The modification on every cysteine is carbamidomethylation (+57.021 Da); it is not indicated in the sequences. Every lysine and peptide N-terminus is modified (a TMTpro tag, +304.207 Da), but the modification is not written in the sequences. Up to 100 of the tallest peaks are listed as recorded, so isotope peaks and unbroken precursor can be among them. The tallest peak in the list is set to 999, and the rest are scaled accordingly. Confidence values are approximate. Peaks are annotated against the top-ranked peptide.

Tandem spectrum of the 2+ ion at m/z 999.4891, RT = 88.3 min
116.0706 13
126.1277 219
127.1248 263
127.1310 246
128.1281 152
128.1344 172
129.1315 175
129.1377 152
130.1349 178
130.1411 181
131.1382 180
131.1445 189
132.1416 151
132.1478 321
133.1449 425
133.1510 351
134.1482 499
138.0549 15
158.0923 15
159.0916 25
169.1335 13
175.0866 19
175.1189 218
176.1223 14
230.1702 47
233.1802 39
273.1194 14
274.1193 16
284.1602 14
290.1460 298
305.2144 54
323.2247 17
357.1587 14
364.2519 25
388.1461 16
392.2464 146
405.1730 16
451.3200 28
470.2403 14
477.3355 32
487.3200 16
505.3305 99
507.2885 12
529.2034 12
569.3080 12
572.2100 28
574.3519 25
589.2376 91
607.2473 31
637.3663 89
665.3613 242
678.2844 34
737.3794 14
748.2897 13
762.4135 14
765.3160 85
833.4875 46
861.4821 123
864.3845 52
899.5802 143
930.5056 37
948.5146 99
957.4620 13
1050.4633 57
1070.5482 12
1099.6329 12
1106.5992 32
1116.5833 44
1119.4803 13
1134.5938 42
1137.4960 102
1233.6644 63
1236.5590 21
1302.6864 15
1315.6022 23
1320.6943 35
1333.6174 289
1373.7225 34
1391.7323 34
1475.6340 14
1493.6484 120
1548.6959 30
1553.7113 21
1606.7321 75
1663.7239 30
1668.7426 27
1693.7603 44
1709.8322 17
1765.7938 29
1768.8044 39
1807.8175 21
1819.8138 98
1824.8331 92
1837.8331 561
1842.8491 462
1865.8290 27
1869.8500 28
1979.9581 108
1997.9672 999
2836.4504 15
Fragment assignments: y1 (175.1189); y2 (290.1460); y3 (405.1730); y4 (607.2473); y5 (678.2844); y6 (765.3160); y7 (864.3845); y8 (1050.4633); y9 (1137.4960); y10 (1236.5590); y11 (1333.6174); y12 (1493.6484); y13 (1606.7321); b1 (392.2464); b2 (505.3305); b3 (665.3613); b4 (762.4135); b5 (861.4821); b6 (948.5146); b7 (1134.5938); b8 (1233.6644); b9 (1320.6943); b10 (1391.7323); y1-NH3 (158.0923); y2-NH3 (273.1194); y3-NH3 (388.1461); y4-H2O (589.2376); y6-NH3 (748.2897); y9-H2O (1119.4803); y11-H2O (1315.6022); y12-H2O (1475.6340); b2-H2O (487.3200); b6-H2O (930.5056); b7-H2O (1116.5833); b9-H2O (1302.6864); b10-H2O (1373.7225); a1 (364.2519); a2 (477.3355); a3 (637.3663); a5 (833.4875); a7 (1106.5992); precursor (1997.9672); internal-SW (274.1193); internal-PVS (284.1602); internal-CPV (357.1587); internal-LCPV (470.2403); internal-PVSWV (569.3080); imm W (159.0916); cleaved tag (305.2144); reporter ion (126.1277); reporter ion (127.1248); reporter ion (127.1310); reporter ion (128.1281); reporter ion (128.1344); reporter ion (129.1315); reporter ion (129.1377); reporter ion (130.1349); reporter ion (130.1411); reporter ion (131.1382); reporter ion (131.1445); reporter ion (132.1416); reporter ion (132.1478); reporter ion (133.1449); reporter ion (133.1510); reporter ion (134.1482); y1 M+1 (176.1223)
Best candidate: SLCPVSWVSAW[+15.9949]DDR
How sure: 90%
Alternative assignments: none found
Mods: oxidation on W11 | Precursor error: -0.1 ppm | Intensity explained: 79% | Measured neutral mass: 1996.964 Da | Residues the ladder does not order: none

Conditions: The analysed material came from Rattus norvegicus. Recorded for this sample: material: hippocampus; time: young adult (8 weeks old at start); tmt mix: ethanol gavage and water gavage rats; fraction: 6. Digestion was done with trypsin. Instrument used: Q Exactive HF.